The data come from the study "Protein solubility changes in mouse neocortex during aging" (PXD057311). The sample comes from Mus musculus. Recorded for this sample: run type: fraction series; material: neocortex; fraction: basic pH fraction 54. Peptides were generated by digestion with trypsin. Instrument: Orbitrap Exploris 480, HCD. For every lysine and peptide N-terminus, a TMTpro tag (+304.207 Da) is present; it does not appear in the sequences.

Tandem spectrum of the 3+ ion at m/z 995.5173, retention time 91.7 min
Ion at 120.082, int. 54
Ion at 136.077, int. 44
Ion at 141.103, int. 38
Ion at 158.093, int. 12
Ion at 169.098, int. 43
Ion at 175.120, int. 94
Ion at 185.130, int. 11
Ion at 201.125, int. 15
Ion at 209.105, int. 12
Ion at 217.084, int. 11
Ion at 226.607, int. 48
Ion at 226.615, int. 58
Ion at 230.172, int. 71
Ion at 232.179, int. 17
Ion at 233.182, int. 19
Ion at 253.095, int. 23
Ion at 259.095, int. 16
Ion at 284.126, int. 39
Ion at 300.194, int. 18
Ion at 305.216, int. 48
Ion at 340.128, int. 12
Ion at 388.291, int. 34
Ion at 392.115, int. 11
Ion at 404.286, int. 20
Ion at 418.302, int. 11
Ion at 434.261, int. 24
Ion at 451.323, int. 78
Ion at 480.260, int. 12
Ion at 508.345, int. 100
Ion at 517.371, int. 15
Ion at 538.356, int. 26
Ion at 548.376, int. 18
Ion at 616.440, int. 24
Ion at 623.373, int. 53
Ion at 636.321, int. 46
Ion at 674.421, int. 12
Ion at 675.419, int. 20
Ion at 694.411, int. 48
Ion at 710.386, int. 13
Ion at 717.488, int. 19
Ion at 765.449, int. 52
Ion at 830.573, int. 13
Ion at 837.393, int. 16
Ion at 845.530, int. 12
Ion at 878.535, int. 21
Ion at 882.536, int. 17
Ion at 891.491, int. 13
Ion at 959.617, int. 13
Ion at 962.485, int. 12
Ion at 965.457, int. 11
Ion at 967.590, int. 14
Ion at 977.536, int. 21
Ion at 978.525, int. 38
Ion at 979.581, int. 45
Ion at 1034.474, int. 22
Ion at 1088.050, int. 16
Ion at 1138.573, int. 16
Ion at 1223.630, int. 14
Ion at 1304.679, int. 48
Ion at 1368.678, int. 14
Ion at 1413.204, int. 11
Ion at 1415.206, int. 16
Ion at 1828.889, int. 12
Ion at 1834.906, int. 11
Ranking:
1. VLVTIEEDDTVMEESVESHSK (0.90)
Molecular formula: C115[13C]14H212N26[15N]4O47S | Calculated monoisotopic mass: 2983.5193 Da | Cleavages seen: 10 of 20 | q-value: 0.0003 | Taxon: Mus musculus
Interpreted peaks: 305.216 cleaved tag; 404.286 b1; 451.323 y1; 517.371 b2; 538.356 y2; 616.440 b3; 675.419 y3; 717.488 b4; 830.573 b5; 891.491 y5; 959.617 b6